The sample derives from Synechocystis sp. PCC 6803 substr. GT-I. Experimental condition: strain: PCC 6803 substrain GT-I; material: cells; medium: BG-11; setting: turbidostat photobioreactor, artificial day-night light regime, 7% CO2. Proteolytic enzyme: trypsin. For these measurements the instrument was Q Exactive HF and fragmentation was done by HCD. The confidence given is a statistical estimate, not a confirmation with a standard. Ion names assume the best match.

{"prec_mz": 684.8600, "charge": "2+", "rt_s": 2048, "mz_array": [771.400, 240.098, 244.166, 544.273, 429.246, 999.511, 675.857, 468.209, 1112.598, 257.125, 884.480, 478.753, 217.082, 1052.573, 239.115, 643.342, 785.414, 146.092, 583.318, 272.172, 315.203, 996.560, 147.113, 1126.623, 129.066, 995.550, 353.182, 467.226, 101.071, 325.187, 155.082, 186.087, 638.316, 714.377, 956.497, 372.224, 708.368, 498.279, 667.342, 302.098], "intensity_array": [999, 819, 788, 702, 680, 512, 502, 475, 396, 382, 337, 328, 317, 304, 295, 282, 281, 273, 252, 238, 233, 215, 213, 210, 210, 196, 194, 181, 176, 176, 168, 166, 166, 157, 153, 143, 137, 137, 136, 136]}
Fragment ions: y1 = 147.113, y2 = 244.166, y3 = 315.203, y4 = 429.246, y5 = 544.273, y6 = 643.342, y7 = 714.377, y8 = 771.400, y9 = 884.480, y10 = 999.511, y11 = 1112.598, b2 = 257.125, b2-H2O = 239.115, b2-NH3 = 240.098, b3-NH3 = 353.182, b4-H2O = 467.226, b4-NH3 = 468.209, b6-NH3 = 638.316, b7-H2O = 708.368, a1 = 101.071, prec-H2O^2+ = 675.857, GA internal = 129.066, NA internal = 186.087
Putative IDs:
1. QQIDLGAVN(+0.98)NAPK [fairly confident]
Modifications: deamidation on N9
Explained intensity: 71%
Residues whose order the peaks leave open: none